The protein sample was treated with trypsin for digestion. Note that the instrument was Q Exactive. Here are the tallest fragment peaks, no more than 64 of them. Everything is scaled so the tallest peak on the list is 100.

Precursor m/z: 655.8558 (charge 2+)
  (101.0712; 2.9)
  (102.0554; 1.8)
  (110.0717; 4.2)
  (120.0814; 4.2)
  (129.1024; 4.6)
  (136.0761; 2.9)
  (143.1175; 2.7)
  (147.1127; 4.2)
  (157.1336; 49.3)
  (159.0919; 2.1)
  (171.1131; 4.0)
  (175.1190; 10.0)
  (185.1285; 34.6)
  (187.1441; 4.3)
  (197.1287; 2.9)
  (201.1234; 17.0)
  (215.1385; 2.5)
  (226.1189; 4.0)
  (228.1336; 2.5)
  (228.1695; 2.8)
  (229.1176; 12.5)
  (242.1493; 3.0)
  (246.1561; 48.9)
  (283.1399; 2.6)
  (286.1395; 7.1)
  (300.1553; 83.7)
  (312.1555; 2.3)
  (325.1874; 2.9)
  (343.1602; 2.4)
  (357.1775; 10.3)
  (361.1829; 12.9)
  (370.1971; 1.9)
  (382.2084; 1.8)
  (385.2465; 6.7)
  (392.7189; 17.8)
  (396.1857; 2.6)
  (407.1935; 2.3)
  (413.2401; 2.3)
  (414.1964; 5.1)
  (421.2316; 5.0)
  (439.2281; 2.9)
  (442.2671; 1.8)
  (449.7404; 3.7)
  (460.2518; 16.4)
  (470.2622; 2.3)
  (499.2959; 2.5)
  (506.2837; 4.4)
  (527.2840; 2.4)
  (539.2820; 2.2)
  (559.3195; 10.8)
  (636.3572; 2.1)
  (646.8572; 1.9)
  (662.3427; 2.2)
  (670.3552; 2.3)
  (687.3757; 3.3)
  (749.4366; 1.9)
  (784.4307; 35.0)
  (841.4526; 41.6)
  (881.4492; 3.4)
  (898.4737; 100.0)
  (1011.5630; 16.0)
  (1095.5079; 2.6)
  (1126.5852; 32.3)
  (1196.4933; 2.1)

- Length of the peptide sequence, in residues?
  Residues: 13.

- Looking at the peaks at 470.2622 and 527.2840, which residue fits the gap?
  Spacing 57.0218 -> glycine (G), residue mass 57.0215.

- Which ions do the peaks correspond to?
  175.12 y1; 246.16 y2; 361.18 y3; 460.25 y4; 559.32 y5; 687.38 y6; 784.43 y7; 392.72 y7 2+; 841.45 y8; 421.23 y8 2+; 898.47 y9; 449.74 y9 2+; 1011.56 y10; 506.28 y10 2+; 1126.59 y11; 185.13 b2; 300.16 b3; 413.24 b4; 470.26 b5; 527.28 b6; 670.36 y6-NH3; 881.45 y9-NH3; 157.13 a2; 385.25 a4; 442.27 a5; 646.86 p-H2O 2+; 143.12 internal LG-CO; 171.11 internal LG; 201.12 internal LD-CO; 226.12 internal PQ; 228.13 internal QV; 229.12 internal LD; 283.14 internal GPQ; 286.14 internal DLG; 325.19 internal PQV; 343.16 internal DLGG; 382.21 internal GPQV; 539.28 internal PQVVD; 101.07 immonium Q

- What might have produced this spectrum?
  ALDLGGPQVVDAR
Reliability: 99%